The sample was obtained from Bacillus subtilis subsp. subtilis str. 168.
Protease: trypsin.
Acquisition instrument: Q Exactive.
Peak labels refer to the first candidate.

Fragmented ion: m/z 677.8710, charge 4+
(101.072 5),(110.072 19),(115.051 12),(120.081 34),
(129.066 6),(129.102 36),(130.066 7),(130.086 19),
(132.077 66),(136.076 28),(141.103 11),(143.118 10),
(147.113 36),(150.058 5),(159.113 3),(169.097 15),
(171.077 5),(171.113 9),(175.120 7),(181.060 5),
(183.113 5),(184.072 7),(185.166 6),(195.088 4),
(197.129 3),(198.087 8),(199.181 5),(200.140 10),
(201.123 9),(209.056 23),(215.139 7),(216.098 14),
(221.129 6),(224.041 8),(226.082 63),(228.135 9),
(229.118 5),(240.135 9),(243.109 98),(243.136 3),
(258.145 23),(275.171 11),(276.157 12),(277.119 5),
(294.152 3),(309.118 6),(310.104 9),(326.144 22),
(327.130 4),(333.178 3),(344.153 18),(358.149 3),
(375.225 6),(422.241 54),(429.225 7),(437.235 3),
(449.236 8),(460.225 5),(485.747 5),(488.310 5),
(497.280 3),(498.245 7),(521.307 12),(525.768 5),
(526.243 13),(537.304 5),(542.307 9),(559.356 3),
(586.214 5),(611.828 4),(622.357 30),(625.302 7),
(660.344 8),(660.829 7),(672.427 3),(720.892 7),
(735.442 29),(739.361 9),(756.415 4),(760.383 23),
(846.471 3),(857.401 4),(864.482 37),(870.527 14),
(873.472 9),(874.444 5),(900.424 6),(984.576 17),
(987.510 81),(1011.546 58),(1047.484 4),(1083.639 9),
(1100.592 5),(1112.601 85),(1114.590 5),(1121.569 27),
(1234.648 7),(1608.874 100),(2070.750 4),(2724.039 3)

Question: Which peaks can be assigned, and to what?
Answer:
147.113  y1 +K
276.157  y2 +E
375.225  y3 +V
488.310  y4 +L
672.427  y6 +LA
870.527  y8 +PT
984.576  y9 +N
1083.639  y10 +V
720.892  y13(2+) +YGH
756.415  y14(2+) +A
1608.874  y15 +P
429.225  b3 +KYH
542.307  b4 +I
760.383  b6 +SM
873.472  b7 +I
437.235  b7(2+)
987.510  b8 +N
1100.592  b9 +I
129.102  y1-H2O
130.086  y1-NH3
258.145  y2-H2O
130.066  y2-NH3(2+)
485.747  b8-NH3(2+)
358.149  int YGH
526.243  int PAYGH
110.072  immonium H
136.076  immonium Y

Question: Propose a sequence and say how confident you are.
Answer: KYHISMINIPAYGHVNPTLALVEK
How sure: 99%

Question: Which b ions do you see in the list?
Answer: b3, b4, b6, b7, b8 and b9.